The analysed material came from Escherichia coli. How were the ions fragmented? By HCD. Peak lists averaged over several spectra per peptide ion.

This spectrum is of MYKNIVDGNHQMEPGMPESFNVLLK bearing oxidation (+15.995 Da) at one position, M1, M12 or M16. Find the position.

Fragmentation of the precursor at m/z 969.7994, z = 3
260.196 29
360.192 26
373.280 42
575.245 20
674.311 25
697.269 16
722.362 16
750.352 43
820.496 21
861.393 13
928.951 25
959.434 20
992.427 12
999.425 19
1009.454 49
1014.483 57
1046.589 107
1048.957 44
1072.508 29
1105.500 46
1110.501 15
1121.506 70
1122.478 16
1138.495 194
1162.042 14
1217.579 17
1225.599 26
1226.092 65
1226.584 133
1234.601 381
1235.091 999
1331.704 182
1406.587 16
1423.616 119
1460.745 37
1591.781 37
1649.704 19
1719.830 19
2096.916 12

The observation of y18 2+ at 1014.483, y22 2+ at 1235.091 and y14 at 1591.781 is consistent with M1 and inconsistent with M12. The fragment evidence, y18 2+ at 1014.483, y22 2+ at 1235.091 and y12 at 1331.704, agrees with M1 but not with M16. The modification resides on M1; written in full, M[Oxidation]YKNIVDGNHQMEPGMPESFNVLLK.

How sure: 99%
What each peak is:
260.196,y2
373.280,y3
575.245,int(PESFN)
674.311,int(PESFNV)
722.362,y13-NH3 2+
820.496,y7
928.951,y16 2+
1014.483,y18 2+
1046.589,y9
1226.092,y22-H2O 2+
1226.584,y22-NH3 2+
1235.091,y22 2+
1331.704,y12
1460.745,y13
1591.781,y14
1719.830,y15